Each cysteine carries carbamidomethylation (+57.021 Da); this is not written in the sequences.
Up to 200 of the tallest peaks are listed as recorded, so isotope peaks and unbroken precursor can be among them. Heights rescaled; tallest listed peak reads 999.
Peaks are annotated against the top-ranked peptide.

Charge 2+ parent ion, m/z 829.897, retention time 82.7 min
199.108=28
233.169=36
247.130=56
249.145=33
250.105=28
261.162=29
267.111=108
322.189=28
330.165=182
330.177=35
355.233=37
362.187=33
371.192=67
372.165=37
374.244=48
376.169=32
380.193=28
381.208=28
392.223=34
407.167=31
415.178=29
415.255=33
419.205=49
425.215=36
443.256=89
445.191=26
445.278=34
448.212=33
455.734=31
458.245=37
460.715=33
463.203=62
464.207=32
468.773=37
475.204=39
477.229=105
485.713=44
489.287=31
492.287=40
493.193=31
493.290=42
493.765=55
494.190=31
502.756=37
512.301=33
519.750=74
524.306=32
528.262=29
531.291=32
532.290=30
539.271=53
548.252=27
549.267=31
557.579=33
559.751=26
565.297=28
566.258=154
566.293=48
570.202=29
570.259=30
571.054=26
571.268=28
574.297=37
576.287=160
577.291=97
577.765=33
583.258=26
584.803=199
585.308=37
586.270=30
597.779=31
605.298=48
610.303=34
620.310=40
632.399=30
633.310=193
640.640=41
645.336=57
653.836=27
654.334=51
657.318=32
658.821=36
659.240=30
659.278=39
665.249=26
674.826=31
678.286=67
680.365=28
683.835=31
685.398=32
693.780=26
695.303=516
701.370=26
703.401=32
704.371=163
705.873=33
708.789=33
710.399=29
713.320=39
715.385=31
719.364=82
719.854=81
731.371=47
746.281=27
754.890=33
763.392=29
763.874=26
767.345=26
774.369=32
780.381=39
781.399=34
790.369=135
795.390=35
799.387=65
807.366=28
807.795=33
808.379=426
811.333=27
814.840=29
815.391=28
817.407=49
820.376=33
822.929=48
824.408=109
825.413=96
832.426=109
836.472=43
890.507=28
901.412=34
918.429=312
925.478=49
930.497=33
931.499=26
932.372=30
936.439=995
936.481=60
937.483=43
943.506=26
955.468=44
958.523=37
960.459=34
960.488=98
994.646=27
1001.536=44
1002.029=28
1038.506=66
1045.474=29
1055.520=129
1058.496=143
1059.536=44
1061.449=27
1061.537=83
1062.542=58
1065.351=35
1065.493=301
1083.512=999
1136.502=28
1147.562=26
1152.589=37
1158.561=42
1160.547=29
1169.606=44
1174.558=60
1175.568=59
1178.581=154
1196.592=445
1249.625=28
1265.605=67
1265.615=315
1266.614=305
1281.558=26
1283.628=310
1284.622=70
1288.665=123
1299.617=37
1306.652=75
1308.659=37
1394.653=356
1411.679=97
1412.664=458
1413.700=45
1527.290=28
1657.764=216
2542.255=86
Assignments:
247.130  y2 +ID
376.169  y3 +E
463.203  y4 +S
576.287  y5 +L
267.111  b2 +EH
380.193  b3 +L
566.258  b5 +GE
695.303  b6 +E
808.379  b7 +I
936.439  b8 +Q
1083.512  b9 +F
1196.592  b10 +L
1283.628  b11 +S
1412.664  b12 +E
763.392  b13 2+ +I
445.191  y4-H2O
362.187  b3-H2O
419.205  b4-H2O
548.252  b5-H2O
790.369  b7-H2O
918.429  b8-H2O
1065.493  b9-H2O
1178.581  b10-H2O
1265.615  b11-H2O
633.310  b11-H2O 2+
1394.653  b12-H2O
1055.520  a9
261.162  internal FL
330.165  internal LSE
371.192  internal EIQ
464.207  y4 isotope
577.291  y5 isotope
1266.614  b11-H2O isotope
1284.622  b11 isotope
Candidates:
1) EHLGEEIQFLSEID: confident, 99%
Elemental formula: C73H111N17O27 | Monoisotopic mass: 1657.7835 Da | Matched intensity: 53% | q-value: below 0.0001 | Protein: C3/C5 convertase (si:ch1073-280e3.1, A0A8C9ZQZ6) | Location: 762-775 | Observed mass: 1657.779 Da | Order not fixed by the main ion series: E1-H2, G4-E5

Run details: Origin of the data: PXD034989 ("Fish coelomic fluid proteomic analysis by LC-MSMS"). Proteolysis was carried out with trypsin. MS used: timsTOF Pro.